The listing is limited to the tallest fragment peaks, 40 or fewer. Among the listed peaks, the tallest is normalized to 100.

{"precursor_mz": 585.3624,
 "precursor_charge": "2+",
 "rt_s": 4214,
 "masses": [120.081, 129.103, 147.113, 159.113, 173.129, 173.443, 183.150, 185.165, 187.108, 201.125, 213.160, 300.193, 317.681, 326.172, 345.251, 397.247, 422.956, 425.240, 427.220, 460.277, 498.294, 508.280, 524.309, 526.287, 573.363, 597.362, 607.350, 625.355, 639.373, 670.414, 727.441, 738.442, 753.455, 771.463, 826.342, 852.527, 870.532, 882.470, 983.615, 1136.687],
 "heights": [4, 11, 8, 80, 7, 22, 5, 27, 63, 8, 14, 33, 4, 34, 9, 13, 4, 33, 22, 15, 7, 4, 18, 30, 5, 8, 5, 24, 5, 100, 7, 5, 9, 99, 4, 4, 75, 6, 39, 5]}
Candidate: SVIVTPLDVVK [confident, 99%]
Precursor error: +3.0 ppm
Share of listed intensity explained: 82%
From protein: Mitochondrial glutathione transporter SLC25A40 (SLC25A40, Q8TBP6)
Protein positions: 30-40
Measured neutral mass: 1168.710 Da
Order not fixed by the main ion series: S1-V2
What each peak is:
y1-H2O 129.103
y1 147.113
a2 159.113
VT-CO internal 173.129
VI-CO internal 185.165
b2 187.108
VT internal 201.125
VI internal 213.160
b3 300.193
PLD internal 326.172
y3 345.251
PLDV internal 425.240
TPLD internal 427.220
y4 460.277
PLDVV internal 524.309
y5 573.363
b6 597.362
y6 670.414
y7-H2O 753.455
y7 771.463
y8-H2O 852.527
y8 870.532
y9 983.615

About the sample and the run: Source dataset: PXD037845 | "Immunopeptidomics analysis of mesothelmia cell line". Organism(s): Homo sapiens. Note that the peptides were measured with no protease digestion. Instrument: Orbitrap Fusion.